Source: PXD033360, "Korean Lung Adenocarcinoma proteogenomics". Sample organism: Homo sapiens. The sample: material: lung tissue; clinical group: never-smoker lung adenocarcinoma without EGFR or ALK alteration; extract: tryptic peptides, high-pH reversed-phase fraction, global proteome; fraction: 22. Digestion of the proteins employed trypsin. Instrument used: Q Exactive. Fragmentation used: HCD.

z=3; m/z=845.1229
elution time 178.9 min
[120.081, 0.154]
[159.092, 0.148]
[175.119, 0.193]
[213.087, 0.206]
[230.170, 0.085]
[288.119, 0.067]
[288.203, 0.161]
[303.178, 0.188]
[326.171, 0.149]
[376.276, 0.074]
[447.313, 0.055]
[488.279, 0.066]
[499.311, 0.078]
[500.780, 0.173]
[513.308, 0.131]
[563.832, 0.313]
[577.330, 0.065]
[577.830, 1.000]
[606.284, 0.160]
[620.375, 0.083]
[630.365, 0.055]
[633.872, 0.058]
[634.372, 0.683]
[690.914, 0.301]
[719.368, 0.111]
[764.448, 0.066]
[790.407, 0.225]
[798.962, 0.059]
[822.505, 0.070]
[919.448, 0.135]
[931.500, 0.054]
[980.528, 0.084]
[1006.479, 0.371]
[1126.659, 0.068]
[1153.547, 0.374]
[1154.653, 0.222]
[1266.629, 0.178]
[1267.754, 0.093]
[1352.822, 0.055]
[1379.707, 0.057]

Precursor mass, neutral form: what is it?
2532.347 Da, calculated as (m/z − 1.00728) × 3.

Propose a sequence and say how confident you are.
1. [TMT6plex]-GRPVSLWELLFSEAISSEQR, very high

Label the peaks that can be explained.
120.081: imm(F)
159.092: imm(W)
175.119: y1
230.170: intact tag
288.119: internal SEA
303.178: y2
513.308: b7(2+)
577.830: b8(2+)
606.284: y5
634.372: b9(2+)
690.914: b10(2+)
719.368: y6
764.448: b11(2+)
790.407: y7
798.962: b12-18(2+)
822.505: b6-17
919.448: y8
1006.479: y9
1126.659: a8
1153.547: y10
1154.653: b8
1266.629: y11
1379.707: y12

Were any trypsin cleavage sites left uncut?
None.

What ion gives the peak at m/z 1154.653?
m/z 1154.653 represents b8, namely the first 8 residues (GRPVSLWE), charge 1+.

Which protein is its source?
Epiplakin (EPPK1, P58107), residues 505 to 524.